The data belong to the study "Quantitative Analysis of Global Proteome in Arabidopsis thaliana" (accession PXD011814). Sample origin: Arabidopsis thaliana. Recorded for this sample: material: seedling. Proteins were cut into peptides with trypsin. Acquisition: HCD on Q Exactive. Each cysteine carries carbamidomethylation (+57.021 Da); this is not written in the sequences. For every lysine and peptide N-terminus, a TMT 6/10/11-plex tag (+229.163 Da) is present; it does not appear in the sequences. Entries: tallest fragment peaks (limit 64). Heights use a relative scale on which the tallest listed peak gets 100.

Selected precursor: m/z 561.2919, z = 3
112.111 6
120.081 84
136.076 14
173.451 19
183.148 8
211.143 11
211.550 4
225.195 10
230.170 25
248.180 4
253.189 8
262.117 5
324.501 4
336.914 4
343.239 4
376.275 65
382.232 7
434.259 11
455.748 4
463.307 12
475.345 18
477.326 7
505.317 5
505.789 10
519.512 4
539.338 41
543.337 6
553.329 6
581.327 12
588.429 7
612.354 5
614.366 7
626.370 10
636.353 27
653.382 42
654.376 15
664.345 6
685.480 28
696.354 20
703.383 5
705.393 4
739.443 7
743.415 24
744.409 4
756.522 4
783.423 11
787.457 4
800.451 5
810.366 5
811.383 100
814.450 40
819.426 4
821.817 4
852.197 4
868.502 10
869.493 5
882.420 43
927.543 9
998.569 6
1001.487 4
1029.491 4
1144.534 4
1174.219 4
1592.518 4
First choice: FGFDDAFNYK, probability 99%
Molecular formula: C75[13C]8H114N14[15N]2O21
Intensity explained: 57%
Residues whose order the peaks leave open: F1-G2
Ions assigned:
b5: 811.383
immonium F: 120.081
y1: 376.275
b6: 882.420
y3: 653.382
y2: 539.338
y3-NH3: 636.353
cleaved tag: 230.170
b4: 696.354
immonium Y: 136.076
b3: 581.327
b2: 434.259
y4-NH3: 783.423
a3: 553.329
y4: 800.451
int(FN): 262.117
a7: 1001.487
b7: 1029.491